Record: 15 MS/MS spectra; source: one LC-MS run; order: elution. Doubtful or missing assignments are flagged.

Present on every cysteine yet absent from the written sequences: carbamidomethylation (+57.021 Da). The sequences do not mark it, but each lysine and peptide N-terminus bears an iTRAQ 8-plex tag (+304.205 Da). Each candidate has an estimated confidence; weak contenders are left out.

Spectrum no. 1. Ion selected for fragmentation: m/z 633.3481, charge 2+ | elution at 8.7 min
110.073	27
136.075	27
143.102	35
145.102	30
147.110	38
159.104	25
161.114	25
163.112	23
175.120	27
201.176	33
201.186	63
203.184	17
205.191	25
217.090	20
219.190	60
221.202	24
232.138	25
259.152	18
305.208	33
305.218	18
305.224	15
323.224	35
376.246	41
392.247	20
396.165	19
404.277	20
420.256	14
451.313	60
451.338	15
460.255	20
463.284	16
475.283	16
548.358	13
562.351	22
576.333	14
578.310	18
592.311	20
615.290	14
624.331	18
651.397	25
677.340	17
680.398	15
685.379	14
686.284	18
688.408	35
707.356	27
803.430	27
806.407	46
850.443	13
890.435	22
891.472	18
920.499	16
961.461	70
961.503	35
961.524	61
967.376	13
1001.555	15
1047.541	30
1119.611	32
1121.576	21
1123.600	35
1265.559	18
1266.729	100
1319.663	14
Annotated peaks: 175.120 [y1 +R]; 688.408 [y6]; 803.430 [y7 +D]; 376.246 [b1 +A]; 463.284 [b2 +S]; 578.310 [b3 +D]; 707.356 [b4 +E]
Suggested sequence: ASDEVLATR
Match confidence: likely, 80%

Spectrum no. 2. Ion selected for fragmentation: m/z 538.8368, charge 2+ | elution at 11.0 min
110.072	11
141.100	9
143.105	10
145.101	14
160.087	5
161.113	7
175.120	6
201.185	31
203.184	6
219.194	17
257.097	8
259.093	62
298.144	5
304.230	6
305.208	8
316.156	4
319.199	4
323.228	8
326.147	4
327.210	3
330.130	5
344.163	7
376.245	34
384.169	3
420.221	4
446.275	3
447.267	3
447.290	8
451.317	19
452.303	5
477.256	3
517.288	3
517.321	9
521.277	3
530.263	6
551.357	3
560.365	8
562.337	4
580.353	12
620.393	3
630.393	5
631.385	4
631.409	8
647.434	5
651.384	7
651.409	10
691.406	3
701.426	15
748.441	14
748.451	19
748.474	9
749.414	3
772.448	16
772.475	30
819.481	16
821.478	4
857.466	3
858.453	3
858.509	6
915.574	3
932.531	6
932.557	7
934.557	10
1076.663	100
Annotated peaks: 175.120 [y1 +R]; 446.275 [y4 +IGT]; 630.393 [y6 +IA]; 701.426 [y7 +A]; 376.245 [b1 +A]; 447.290 [b2 +A]; 560.365 [b3 +I]; 631.409 [b4 +A]; 316.156 [y3-NH3]
Suggested sequence: AAIAIGTR
Match confidence: likely, 65%

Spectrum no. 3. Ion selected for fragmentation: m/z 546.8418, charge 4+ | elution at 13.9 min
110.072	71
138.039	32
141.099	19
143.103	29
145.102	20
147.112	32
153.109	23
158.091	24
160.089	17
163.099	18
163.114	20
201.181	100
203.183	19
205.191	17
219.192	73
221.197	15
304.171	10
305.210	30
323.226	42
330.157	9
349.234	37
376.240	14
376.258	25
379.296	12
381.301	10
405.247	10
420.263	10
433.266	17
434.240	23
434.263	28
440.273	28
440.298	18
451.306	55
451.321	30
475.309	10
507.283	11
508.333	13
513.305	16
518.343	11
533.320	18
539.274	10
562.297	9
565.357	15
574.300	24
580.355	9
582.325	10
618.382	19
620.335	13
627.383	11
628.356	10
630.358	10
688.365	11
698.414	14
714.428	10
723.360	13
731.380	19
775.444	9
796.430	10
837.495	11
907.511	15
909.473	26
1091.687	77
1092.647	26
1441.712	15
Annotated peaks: no ion series assigned
Suggested sequence: no reliable match

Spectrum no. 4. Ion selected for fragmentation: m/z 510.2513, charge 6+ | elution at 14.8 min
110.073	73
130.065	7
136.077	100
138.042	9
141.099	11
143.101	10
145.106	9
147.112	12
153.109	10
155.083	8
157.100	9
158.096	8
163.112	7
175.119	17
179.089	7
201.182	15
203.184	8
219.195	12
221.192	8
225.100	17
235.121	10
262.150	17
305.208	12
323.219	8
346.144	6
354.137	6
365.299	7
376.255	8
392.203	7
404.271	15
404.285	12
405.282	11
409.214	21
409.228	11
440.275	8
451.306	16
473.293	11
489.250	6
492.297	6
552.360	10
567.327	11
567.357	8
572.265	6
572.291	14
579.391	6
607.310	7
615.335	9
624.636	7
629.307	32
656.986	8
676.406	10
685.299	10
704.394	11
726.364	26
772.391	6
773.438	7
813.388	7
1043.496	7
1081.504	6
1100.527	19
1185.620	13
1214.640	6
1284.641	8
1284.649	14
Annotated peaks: no ion series assigned
Suggested sequence: unidentified

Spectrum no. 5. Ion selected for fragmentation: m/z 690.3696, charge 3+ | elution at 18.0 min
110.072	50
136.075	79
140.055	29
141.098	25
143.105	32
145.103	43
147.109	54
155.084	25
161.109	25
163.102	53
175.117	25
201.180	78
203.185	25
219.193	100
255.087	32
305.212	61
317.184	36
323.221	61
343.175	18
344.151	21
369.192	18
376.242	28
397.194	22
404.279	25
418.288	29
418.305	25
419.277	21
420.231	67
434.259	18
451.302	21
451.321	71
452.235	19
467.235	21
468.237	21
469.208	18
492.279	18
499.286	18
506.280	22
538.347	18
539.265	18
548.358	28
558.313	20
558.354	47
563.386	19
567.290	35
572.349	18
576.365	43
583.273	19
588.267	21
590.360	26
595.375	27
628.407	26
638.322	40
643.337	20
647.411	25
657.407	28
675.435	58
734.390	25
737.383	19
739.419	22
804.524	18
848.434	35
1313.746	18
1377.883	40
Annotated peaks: no ion series assigned
Suggested sequence: no peptide assigned

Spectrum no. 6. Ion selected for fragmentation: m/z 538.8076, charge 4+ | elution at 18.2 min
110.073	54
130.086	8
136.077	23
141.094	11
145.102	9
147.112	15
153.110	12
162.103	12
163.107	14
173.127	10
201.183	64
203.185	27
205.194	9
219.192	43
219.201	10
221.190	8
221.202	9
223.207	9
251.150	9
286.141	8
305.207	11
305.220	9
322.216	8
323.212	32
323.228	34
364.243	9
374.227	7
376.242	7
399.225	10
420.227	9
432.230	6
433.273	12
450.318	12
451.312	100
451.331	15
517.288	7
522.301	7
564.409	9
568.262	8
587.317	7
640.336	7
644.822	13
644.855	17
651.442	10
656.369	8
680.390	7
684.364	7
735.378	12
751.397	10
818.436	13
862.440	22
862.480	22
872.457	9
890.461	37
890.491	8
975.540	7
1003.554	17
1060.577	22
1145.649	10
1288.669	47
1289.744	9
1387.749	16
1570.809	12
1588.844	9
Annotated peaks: no ion series assigned
Suggested sequence: unknown

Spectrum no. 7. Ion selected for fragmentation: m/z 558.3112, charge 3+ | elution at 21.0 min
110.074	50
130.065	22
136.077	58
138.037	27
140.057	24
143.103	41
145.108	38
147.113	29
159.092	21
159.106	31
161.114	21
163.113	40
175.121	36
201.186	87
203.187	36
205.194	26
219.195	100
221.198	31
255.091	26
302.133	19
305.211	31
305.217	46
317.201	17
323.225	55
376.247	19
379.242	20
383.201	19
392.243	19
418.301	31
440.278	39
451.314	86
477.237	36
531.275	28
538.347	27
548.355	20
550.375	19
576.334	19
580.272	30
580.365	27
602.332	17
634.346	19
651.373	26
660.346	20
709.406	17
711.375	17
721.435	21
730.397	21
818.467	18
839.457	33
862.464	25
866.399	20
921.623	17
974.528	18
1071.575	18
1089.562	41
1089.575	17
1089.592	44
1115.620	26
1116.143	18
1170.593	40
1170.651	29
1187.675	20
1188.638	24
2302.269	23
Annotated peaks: no ion series assigned
Suggested sequence: not identified

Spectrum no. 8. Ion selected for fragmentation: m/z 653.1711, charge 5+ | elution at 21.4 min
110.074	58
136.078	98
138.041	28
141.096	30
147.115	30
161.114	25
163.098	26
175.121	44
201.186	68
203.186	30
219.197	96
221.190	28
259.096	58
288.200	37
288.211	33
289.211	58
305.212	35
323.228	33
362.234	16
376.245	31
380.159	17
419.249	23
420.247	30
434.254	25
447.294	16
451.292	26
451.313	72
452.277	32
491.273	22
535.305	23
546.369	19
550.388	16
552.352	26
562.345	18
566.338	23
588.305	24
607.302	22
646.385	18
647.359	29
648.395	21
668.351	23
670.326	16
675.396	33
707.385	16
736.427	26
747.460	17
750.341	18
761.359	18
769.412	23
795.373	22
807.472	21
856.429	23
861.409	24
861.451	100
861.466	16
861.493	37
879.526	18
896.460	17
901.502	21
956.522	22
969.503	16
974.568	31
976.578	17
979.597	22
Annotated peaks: no ion series assigned
Suggested sequence: unidentified

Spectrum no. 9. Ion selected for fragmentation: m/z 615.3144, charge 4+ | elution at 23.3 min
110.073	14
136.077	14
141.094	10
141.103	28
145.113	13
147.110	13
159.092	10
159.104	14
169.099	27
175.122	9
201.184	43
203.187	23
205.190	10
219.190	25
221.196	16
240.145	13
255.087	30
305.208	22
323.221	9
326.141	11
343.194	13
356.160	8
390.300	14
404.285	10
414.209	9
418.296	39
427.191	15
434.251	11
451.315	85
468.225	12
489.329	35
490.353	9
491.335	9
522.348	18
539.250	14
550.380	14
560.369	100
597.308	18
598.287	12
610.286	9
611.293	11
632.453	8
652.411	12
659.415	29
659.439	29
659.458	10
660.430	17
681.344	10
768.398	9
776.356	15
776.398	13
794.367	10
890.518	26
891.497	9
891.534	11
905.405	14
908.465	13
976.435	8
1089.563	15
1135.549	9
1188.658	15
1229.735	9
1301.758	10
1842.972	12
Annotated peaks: 451.315 [y1 +K]; 550.380 [y2 +V]; 776.398 [y11++]; 434.251 [b1 +E]; 794.367 [b5]; 660.430 [y4-H2O]; 776.356 [b5-H2O]; 159.092 [immonium W]; 305.208 [tag ion]
Suggested sequence: EGESSLVEWNESEGAVK
Match confidence: probable, 85%
Modified residues: only the fixed ones; Backbone bonds with an ion: 5 of 16

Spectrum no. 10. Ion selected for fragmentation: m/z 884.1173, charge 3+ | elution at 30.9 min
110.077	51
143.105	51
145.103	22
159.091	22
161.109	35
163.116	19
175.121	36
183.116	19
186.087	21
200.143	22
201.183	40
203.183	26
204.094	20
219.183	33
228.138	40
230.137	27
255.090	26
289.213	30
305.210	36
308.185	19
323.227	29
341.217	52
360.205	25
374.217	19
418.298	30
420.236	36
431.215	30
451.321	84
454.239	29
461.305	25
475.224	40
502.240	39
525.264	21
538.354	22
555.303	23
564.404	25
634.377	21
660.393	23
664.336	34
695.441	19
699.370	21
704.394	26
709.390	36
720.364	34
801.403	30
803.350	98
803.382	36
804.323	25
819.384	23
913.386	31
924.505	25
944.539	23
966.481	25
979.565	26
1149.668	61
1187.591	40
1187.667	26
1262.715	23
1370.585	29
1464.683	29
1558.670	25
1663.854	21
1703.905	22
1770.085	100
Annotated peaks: no ion series assigned
Suggested sequence: no peptide assigned

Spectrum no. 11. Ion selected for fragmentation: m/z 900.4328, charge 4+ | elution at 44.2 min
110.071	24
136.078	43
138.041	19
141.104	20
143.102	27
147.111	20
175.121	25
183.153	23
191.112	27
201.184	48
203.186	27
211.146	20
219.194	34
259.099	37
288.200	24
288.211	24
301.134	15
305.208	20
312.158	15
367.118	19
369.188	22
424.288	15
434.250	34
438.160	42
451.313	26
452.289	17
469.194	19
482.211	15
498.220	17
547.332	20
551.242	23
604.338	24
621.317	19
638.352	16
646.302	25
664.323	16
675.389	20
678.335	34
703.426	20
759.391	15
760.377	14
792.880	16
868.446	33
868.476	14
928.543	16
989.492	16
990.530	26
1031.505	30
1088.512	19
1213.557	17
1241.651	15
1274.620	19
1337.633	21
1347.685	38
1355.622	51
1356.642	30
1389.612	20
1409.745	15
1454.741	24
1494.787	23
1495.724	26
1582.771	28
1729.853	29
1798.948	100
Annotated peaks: 175.121 [y1 +R]; 288.200 [y2 +L]; 1582.771 [b25++]; 1454.741 [y12-NH3]; 110.071 [immonium H]; 136.078 [immonium Y]
Suggested sequence: CSANSHRVSPYHSQDPFLNLHPEVSM[Oxidation]LR
Match confidence: unlikely, 30%

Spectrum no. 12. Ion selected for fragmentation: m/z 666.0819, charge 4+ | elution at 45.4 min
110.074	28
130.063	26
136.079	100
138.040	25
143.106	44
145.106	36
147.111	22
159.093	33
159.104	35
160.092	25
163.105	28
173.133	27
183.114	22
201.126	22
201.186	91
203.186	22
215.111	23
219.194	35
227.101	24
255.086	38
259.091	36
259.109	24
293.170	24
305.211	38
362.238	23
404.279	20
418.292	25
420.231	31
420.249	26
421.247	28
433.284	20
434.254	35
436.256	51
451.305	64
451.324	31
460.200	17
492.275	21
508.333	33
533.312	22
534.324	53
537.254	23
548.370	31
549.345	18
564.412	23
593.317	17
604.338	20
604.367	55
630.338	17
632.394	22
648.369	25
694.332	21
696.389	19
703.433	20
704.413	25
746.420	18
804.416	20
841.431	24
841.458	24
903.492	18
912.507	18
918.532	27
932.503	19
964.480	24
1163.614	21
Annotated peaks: no ion series assigned
Suggested sequence: none found

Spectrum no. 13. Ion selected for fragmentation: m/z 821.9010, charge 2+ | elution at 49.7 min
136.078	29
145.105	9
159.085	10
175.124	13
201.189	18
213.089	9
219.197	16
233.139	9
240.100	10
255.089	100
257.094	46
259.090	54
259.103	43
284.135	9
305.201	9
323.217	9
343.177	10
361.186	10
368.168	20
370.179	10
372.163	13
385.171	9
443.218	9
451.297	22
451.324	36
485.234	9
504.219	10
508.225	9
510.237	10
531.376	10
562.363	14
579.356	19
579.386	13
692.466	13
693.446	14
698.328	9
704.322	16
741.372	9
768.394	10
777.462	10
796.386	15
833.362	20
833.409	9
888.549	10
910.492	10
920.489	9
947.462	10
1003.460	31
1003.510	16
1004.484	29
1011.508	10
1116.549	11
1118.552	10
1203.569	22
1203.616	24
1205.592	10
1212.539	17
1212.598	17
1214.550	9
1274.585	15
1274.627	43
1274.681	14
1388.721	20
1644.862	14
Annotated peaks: no ion series assigned
Suggested sequence: unidentified

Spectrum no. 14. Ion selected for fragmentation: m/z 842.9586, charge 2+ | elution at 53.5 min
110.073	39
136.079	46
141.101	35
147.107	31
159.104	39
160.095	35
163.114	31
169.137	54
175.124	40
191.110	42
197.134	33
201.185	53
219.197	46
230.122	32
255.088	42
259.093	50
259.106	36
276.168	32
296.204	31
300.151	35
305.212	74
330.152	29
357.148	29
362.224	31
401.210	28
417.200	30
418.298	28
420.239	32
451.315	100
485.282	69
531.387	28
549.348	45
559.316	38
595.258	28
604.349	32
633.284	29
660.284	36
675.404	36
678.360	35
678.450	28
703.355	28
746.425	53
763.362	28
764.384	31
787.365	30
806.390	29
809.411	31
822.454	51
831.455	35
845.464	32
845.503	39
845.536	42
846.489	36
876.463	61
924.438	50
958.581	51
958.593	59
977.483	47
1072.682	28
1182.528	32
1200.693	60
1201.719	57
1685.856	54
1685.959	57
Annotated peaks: no ion series assigned
Suggested sequence: unassigned

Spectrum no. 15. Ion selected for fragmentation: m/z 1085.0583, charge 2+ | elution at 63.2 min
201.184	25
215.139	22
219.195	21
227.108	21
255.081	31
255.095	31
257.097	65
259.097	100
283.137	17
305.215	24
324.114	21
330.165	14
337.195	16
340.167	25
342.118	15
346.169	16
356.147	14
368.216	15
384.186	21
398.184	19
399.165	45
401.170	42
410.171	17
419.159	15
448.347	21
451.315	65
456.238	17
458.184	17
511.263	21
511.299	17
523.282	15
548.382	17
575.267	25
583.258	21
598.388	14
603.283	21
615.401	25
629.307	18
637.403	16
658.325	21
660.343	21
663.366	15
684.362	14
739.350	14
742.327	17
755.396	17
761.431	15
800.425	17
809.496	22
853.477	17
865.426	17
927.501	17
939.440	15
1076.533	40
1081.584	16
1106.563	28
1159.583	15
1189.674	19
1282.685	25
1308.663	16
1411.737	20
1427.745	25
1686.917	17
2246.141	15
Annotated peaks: no ion series assigned
Suggested sequence: no confident match

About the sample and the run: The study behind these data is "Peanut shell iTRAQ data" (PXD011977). Sample species: Arachis hypogaea. Peptides were produced with trypsin as the protease. The instrument used was TripleTOF 5600.